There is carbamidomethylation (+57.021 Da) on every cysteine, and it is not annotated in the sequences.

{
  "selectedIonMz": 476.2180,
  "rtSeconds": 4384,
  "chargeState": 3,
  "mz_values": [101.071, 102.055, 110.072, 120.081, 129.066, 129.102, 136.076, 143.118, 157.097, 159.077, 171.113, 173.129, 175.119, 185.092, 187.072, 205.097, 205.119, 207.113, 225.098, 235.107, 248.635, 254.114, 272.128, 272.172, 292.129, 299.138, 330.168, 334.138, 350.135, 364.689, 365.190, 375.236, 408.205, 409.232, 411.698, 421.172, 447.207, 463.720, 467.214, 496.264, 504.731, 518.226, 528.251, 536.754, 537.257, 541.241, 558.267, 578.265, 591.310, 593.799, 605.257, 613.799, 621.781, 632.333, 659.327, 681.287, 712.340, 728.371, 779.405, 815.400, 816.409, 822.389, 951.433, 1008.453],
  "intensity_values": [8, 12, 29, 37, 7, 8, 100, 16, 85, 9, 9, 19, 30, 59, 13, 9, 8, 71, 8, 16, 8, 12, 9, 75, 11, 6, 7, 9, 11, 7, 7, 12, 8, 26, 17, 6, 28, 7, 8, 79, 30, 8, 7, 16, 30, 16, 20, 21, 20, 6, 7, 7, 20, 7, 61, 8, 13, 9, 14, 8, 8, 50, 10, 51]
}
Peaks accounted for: -
Possible peptides: unassigned

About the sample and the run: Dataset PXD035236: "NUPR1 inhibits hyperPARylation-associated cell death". Sample origin: Homo sapiens. The sample: strain: MiaPaCa-2; material: cell lysate immunoprecipitate; genotype: GFP-NUPR1 overexpression; treatment: control (complete DMEM); time: 24 h; extract: anti-GFP immunoprecipitation (GFP-Trap). Digestion was done with trypsin. Instrument = Q Exactive Plus; fragmentation = HCD.